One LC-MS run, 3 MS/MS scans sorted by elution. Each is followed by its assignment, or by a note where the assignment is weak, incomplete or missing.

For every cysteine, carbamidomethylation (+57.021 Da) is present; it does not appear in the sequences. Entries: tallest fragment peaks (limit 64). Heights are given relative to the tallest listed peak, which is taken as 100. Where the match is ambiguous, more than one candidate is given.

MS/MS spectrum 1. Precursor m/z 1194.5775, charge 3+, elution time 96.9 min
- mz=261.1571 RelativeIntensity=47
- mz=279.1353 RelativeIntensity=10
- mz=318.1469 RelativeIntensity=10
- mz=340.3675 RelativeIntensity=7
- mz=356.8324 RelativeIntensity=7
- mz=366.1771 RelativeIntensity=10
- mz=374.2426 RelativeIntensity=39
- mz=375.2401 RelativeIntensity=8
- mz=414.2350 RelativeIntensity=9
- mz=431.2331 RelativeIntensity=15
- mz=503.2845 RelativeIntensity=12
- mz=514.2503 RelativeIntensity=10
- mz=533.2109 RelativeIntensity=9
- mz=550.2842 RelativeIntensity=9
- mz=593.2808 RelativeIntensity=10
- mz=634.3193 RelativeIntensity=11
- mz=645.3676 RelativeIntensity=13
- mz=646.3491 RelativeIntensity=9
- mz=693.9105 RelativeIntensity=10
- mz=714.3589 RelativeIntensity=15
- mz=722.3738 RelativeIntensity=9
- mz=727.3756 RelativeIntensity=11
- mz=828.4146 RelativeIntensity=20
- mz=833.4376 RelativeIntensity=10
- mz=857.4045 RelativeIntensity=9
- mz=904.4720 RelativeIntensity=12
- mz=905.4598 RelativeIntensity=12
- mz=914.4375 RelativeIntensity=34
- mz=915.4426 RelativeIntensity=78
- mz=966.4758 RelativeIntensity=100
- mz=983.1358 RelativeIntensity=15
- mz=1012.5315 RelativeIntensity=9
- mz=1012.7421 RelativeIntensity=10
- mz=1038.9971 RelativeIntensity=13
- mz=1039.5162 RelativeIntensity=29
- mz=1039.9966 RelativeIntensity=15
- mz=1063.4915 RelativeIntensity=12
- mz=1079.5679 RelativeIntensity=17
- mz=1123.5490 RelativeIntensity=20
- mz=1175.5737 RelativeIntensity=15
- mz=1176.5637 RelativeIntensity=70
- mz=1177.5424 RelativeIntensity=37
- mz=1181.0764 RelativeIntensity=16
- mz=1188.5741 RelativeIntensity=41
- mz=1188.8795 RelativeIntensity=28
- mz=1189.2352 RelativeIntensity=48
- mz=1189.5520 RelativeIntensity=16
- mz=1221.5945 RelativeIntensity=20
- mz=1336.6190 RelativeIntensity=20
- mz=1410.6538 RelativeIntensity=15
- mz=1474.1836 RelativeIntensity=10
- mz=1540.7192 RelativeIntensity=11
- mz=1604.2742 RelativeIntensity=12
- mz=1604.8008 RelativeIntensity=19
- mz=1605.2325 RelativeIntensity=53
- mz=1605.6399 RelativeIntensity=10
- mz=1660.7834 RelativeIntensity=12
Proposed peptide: ARQELEHELDDLNERLDEQGGATQAQMELNK isolated at M+1, probability 40%; or ARQELEHELDDLNERLDEQ(+0.98)GGATQAQMELNK, probability 25%; or ARQELEHELDDLNERLDEQGGATQ(+0.98)AQMELNK, probability 15%; or ARQELEHELDDLNERLDEQGGATQAQ(+0.98)MELNK, probability 5%
Observed mass: 3580.711 Da (M+1 peak)
Labelled peaks (top candidate):
- mz=261.1571 RelativeIntensity=47 annotation=y2
- mz=279.1353 RelativeIntensity=10 annotation=unknown
- mz=318.1469 RelativeIntensity=10 annotation=unknown
- mz=340.3675 RelativeIntensity=7 annotation=unknown
- mz=356.8324 RelativeIntensity=7 annotation=unknown
- mz=366.1771 RelativeIntensity=10 annotation=unknown
- mz=374.2426 RelativeIntensity=39 annotation=y3
- mz=375.2401 RelativeIntensity=8 annotation=unknown
- mz=414.2350 RelativeIntensity=9 annotation=unknown
- mz=431.2331 RelativeIntensity=15 annotation=unknown
- mz=503.2845 RelativeIntensity=12 annotation=y4
- mz=514.2503 RelativeIntensity=10 annotation=unknown
- mz=533.2109 RelativeIntensity=9 annotation=unknown
- mz=550.2842 RelativeIntensity=9 annotation=unknown
- mz=593.2808 RelativeIntensity=10 annotation=unknown
- mz=634.3193 RelativeIntensity=11 annotation=y5
- mz=645.3676 RelativeIntensity=13 annotation=unknown
- mz=646.3491 RelativeIntensity=9 annotation=unknown
- mz=693.9105 RelativeIntensity=10 annotation=unknown
- mz=714.3589 RelativeIntensity=15 annotation=unknown
- mz=722.3738 RelativeIntensity=9 annotation=unknown
- mz=727.3756 RelativeIntensity=11 annotation=b6
- mz=828.4146 RelativeIntensity=20 annotation=unknown
- mz=833.4376 RelativeIntensity=10 annotation=unknown
- mz=857.4045 RelativeIntensity=9 annotation=unknown
- mz=904.4720 RelativeIntensity=12 annotation=unknown
- mz=905.4598 RelativeIntensity=12 annotation=unknown
- mz=914.4375 RelativeIntensity=34 annotation=unknown
- mz=915.4426 RelativeIntensity=78 annotation=unknown
- mz=966.4758 RelativeIntensity=100 annotation=unknown
- mz=983.1358 RelativeIntensity=15 annotation=unknown
- mz=1012.5315 RelativeIntensity=9 annotation=unknown
- mz=1012.7421 RelativeIntensity=10 annotation=unknown
- mz=1038.9971 RelativeIntensity=13 annotation=b17^2
- mz=1039.5162 RelativeIntensity=29 annotation=unknown
- mz=1039.9966 RelativeIntensity=15 annotation=unknown
- mz=1063.4915 RelativeIntensity=12 annotation=unknown
- mz=1079.5679 RelativeIntensity=17 annotation=unknown
- mz=1123.5490 RelativeIntensity=20 annotation=unknown
- mz=1175.5737 RelativeIntensity=15 annotation=unknown
- mz=1176.5637 RelativeIntensity=70 annotation=unknown
- mz=1177.5424 RelativeIntensity=37 annotation=unknown
- mz=1181.0764 RelativeIntensity=16 annotation=unknown
- mz=1188.5741 RelativeIntensity=41 annotation=precursor-NH3^3
- mz=1188.8795 RelativeIntensity=28 annotation=unknown
- mz=1189.2352 RelativeIntensity=48 annotation=unknown
- mz=1189.5520 RelativeIntensity=16 annotation=unknown
- mz=1221.5945 RelativeIntensity=20 annotation=b10
- mz=1336.6190 RelativeIntensity=20 annotation=b11
- mz=1410.6538 RelativeIntensity=15 annotation=unknown
- mz=1474.1836 RelativeIntensity=10 annotation=b26^2
- mz=1540.7192 RelativeIntensity=11 annotation=unknown
- mz=1604.2742 RelativeIntensity=12 annotation=unknown
- mz=1604.8008 RelativeIntensity=19 annotation=unknown
- mz=1605.2325 RelativeIntensity=53 annotation=unknown
- mz=1605.6399 RelativeIntensity=10 annotation=unknown
- mz=1660.7834 RelativeIntensity=12 annotation=b29^2

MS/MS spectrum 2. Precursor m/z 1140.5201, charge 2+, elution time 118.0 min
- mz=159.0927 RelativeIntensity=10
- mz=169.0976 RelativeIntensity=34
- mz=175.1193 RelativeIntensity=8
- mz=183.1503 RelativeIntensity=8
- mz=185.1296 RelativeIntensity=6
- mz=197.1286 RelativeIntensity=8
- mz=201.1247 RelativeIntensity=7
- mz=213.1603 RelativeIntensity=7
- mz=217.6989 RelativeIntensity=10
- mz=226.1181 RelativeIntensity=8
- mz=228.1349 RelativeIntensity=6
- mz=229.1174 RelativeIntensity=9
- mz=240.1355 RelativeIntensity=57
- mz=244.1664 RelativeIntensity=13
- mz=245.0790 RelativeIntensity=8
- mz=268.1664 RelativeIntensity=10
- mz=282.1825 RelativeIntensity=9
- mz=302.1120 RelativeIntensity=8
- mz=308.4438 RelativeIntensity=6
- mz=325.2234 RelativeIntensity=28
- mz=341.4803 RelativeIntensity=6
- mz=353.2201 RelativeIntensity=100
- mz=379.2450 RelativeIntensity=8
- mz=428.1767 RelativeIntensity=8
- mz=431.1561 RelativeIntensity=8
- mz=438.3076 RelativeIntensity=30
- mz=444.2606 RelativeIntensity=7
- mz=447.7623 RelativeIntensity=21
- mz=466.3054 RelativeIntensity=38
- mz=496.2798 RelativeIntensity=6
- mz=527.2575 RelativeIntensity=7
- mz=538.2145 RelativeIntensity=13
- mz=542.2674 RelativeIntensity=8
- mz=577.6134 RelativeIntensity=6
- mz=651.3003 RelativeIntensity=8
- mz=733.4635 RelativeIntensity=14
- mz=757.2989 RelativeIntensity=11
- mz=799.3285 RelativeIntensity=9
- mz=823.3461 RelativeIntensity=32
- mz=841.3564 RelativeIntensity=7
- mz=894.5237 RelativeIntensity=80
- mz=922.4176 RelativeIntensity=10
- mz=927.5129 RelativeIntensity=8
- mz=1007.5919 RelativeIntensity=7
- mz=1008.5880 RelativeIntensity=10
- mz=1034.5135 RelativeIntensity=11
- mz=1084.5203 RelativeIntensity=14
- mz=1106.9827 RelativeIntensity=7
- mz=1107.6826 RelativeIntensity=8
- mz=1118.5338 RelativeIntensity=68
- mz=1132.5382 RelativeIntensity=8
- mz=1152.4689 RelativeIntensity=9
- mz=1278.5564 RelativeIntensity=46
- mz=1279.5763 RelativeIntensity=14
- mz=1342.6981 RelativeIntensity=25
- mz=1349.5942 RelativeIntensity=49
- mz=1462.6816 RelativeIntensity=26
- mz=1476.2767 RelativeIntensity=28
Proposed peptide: LSADDEWLACPVVGDICCAK isolated at M+1, probability 90%
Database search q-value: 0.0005
Observed mass: 2279.026 Da (M+1 peak)
Labelled peaks:
- mz=159.0927 RelativeIntensity=10 annotation=immonium W
- mz=169.0976 RelativeIntensity=34 annotation=unknown
- mz=175.1193 RelativeIntensity=8 annotation=unknown
- mz=183.1503 RelativeIntensity=8 annotation=unknown
- mz=185.1296 RelativeIntensity=6 annotation=unknown
- mz=197.1286 RelativeIntensity=8 annotation=unknown
- mz=201.1247 RelativeIntensity=7 annotation=b2
- mz=213.1603 RelativeIntensity=7 annotation=unknown
- mz=217.6989 RelativeIntensity=10 annotation=unknown
- mz=226.1181 RelativeIntensity=8 annotation=unknown
- mz=228.1349 RelativeIntensity=6 annotation=unknown
- mz=229.1174 RelativeIntensity=9 annotation=unknown
- mz=240.1355 RelativeIntensity=57 annotation=unknown
- mz=244.1664 RelativeIntensity=13 annotation=a3
- mz=245.0790 RelativeIntensity=8 annotation=unknown
- mz=268.1664 RelativeIntensity=10 annotation=unknown
- mz=282.1825 RelativeIntensity=9 annotation=unknown
- mz=302.1120 RelativeIntensity=8 annotation=unknown
- mz=308.4438 RelativeIntensity=6 annotation=unknown
- mz=325.2234 RelativeIntensity=28 annotation=unknown
- mz=341.4803 RelativeIntensity=6 annotation=unknown
- mz=353.2201 RelativeIntensity=100 annotation=PVVG internal
- mz=379.2450 RelativeIntensity=8 annotation=unknown
- mz=428.1767 RelativeIntensity=8 annotation=unknown
- mz=431.1561 RelativeIntensity=8 annotation=DEW internal
- mz=438.3076 RelativeIntensity=30 annotation=unknown
- mz=444.2606 RelativeIntensity=7 annotation=unknown
- mz=447.7623 RelativeIntensity=21 annotation=unknown
- mz=466.3054 RelativeIntensity=38 annotation=unknown
- mz=496.2798 RelativeIntensity=6 annotation=unknown
- mz=527.2575 RelativeIntensity=7 annotation=unknown
- mz=538.2145 RelativeIntensity=13 annotation=y4
- mz=542.2674 RelativeIntensity=8 annotation=unknown
- mz=577.6134 RelativeIntensity=6 annotation=unknown
- mz=651.3003 RelativeIntensity=8 annotation=y5
- mz=733.4635 RelativeIntensity=14 annotation=unknown
- mz=757.2989 RelativeIntensity=11 annotation=unknown
- mz=799.3285 RelativeIntensity=9 annotation=b7-H2O
- mz=823.3461 RelativeIntensity=32 annotation=y7
- mz=841.3564 RelativeIntensity=7 annotation=unknown
- mz=894.5237 RelativeIntensity=80 annotation=unknown
- mz=922.4176 RelativeIntensity=10 annotation=y8
- mz=927.5129 RelativeIntensity=8 annotation=unknown
- mz=1007.5919 RelativeIntensity=7 annotation=unknown
- mz=1008.5880 RelativeIntensity=10 annotation=unknown
- mz=1034.5135 RelativeIntensity=11 annotation=unknown
- mz=1084.5203 RelativeIntensity=14 annotation=unknown
- mz=1106.9827 RelativeIntensity=7 annotation=unknown
- mz=1107.6826 RelativeIntensity=8 annotation=unknown
- mz=1118.5338 RelativeIntensity=68 annotation=y10
- mz=1132.5382 RelativeIntensity=8 annotation=unknown
- mz=1152.4689 RelativeIntensity=9 annotation=unknown
- mz=1278.5564 RelativeIntensity=46 annotation=y11
- mz=1279.5763 RelativeIntensity=14 annotation=unknown
- mz=1342.6981 RelativeIntensity=25 annotation=unknown
- mz=1349.5942 RelativeIntensity=49 annotation=y12
- mz=1462.6816 RelativeIntensity=26 annotation=y13
- mz=1476.2767 RelativeIntensity=28 annotation=unknown

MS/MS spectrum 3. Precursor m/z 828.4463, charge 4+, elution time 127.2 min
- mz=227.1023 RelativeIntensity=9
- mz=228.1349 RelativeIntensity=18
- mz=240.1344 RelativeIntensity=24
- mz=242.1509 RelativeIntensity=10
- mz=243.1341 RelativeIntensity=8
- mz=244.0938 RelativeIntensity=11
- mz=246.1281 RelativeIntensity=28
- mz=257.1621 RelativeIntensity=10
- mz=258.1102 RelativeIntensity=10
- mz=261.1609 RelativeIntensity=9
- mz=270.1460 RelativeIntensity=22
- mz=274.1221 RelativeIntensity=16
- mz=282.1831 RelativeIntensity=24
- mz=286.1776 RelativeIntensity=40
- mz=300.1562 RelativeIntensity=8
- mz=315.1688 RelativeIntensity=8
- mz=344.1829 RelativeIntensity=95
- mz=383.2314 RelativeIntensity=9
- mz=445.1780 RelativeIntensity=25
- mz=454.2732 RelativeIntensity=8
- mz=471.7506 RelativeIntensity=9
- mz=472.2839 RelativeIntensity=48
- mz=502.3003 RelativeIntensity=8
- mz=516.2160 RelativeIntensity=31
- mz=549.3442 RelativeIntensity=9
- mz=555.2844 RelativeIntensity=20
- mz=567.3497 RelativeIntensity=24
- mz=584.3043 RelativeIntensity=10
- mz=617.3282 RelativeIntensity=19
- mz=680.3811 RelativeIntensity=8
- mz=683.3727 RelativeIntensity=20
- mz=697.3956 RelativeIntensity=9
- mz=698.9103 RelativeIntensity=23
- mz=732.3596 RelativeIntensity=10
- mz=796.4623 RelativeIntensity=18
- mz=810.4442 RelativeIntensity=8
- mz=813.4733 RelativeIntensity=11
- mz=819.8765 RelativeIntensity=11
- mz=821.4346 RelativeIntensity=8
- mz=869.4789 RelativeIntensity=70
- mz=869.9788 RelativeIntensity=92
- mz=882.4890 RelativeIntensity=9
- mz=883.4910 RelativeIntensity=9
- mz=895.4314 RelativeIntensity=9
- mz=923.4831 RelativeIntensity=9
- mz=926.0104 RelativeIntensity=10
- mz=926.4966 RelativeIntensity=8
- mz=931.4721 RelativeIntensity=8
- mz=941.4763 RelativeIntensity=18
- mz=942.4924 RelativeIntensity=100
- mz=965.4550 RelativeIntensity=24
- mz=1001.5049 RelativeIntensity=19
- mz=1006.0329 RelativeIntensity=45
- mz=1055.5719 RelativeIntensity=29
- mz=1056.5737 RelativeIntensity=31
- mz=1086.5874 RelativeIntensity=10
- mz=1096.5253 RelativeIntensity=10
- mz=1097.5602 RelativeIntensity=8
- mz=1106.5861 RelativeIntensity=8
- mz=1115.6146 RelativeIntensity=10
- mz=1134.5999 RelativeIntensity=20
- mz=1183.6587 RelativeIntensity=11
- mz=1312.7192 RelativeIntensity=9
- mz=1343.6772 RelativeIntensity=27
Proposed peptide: LATPAIM(+15.99)GNGVGTVCLPDTIQKLPLDDLNQK isolated at M+2, probability 80%; or LATPAIM(+15.99)GN(+0.98)GVGTVCLPDTIQKLPLDDLNQK isolated at M+1, probability 10%
A deamidated peptide is hard to tell from a heavier isotope of the unmodified one.
Observed mass: 3309.756 Da (M+2 peak)
Labelled peaks (top candidate):
- mz=227.1023 RelativeIntensity=9 annotation=unknown
- mz=228.1349 RelativeIntensity=18 annotation=unknown
- mz=240.1344 RelativeIntensity=24 annotation=unknown
- mz=242.1509 RelativeIntensity=10 annotation=unknown
- mz=243.1341 RelativeIntensity=8 annotation=unknown
- mz=244.0938 RelativeIntensity=11 annotation=unknown
- mz=246.1281 RelativeIntensity=28 annotation=unknown
- mz=257.1621 RelativeIntensity=10 annotation=y2-H2O
- mz=258.1102 RelativeIntensity=10 annotation=unknown
- mz=261.1609 RelativeIntensity=9 annotation=unknown
- mz=270.1460 RelativeIntensity=22 annotation=ATP internal
- mz=274.1221 RelativeIntensity=16 annotation=unknown
- mz=282.1831 RelativeIntensity=24 annotation=PAI internal
- mz=286.1776 RelativeIntensity=40 annotation=b3
- mz=300.1562 RelativeIntensity=8 annotation=y5-H2O^2
- mz=315.1688 RelativeIntensity=8 annotation=GVGT internal
- mz=344.1829 RelativeIntensity=95 annotation=unknown
- mz=383.2314 RelativeIntensity=9 annotation=b4
- mz=445.1780 RelativeIntensity=25 annotation=unknown
- mz=454.2732 RelativeIntensity=8 annotation=b5
- mz=471.7506 RelativeIntensity=9 annotation=y8^2
- mz=472.2839 RelativeIntensity=48 annotation=unknown
- mz=502.3003 RelativeIntensity=8 annotation=y4
- mz=516.2160 RelativeIntensity=31 annotation=unknown
- mz=549.3442 RelativeIntensity=9 annotation=b6-H2O
- mz=555.2844 RelativeIntensity=20 annotation=unknown
- mz=567.3497 RelativeIntensity=24 annotation=b6
- mz=584.3043 RelativeIntensity=10 annotation=unknown
- mz=617.3282 RelativeIntensity=19 annotation=y5
- mz=680.3811 RelativeIntensity=8 annotation=unknown
- mz=683.3727 RelativeIntensity=20 annotation=PDTIQK internal
- mz=697.3956 RelativeIntensity=9 annotation=unknown
- mz=698.9103 RelativeIntensity=23 annotation=unknown
- mz=732.3596 RelativeIntensity=10 annotation=y6
- mz=796.4623 RelativeIntensity=18 annotation=unknown
- mz=810.4442 RelativeIntensity=8 annotation=unknown
- mz=813.4733 RelativeIntensity=11 annotation=unknown
- mz=819.8765 RelativeIntensity=11 annotation=unknown
- mz=821.4346 RelativeIntensity=8 annotation=unknown
- mz=869.4789 RelativeIntensity=70 annotation=y15^2
- mz=869.9788 RelativeIntensity=92 annotation=y15^2 iso1
- mz=882.4890 RelativeIntensity=9 annotation=unknown
- mz=883.4910 RelativeIntensity=9 annotation=unknown
- mz=895.4314 RelativeIntensity=9 annotation=unknown
- mz=923.4831 RelativeIntensity=9 annotation=unknown
- mz=926.0104 RelativeIntensity=10 annotation=y16^2
- mz=926.4966 RelativeIntensity=8 annotation=unknown
- mz=931.4721 RelativeIntensity=8 annotation=unknown
- mz=941.4763 RelativeIntensity=18 annotation=unknown
- mz=942.4924 RelativeIntensity=100 annotation=y8
- mz=965.4550 RelativeIntensity=24 annotation=unknown
- mz=1001.5049 RelativeIntensity=19 annotation=unknown
- mz=1006.0329 RelativeIntensity=45 annotation=y17^2
- mz=1055.5719 RelativeIntensity=29 annotation=y9
- mz=1056.5737 RelativeIntensity=31 annotation=y9 iso1
- mz=1086.5874 RelativeIntensity=10 annotation=unknown
- mz=1096.5253 RelativeIntensity=10 annotation=unknown
- mz=1097.5602 RelativeIntensity=8 annotation=y19-NH3^2
- mz=1106.5861 RelativeIntensity=8 annotation=unknown
- mz=1115.6146 RelativeIntensity=10 annotation=unknown
- mz=1134.5999 RelativeIntensity=20 annotation=y20^2
- mz=1183.6587 RelativeIntensity=11 annotation=y10
- mz=1312.7192 RelativeIntensity=9 annotation=unknown
- mz=1343.6772 RelativeIntensity=27 annotation=unknown

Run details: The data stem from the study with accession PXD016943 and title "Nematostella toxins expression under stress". The sample was sourced from Nematostella vectensis. The study asks how abiotic stress affects venom (toxin) production in the sea anemone Nematostella vectensis from populations along a latitudinal cline. For proteomics, female polyps from a Massachusetts and a North Carolina population were exposed to a combined stress (heat, salinity, UV) or kept at control conditions, and their proteomes were compared by label-free quantification, with control and stress samples run in pairs and technical triplicates. The sample: material: whole polyps (3 females pooled); strain: North Carolina population; treatment: control (20 °C, normal conditions). The peptides come from proteins digested with trypsin. Instrument and fragmentation method: Q Exactive, HCD.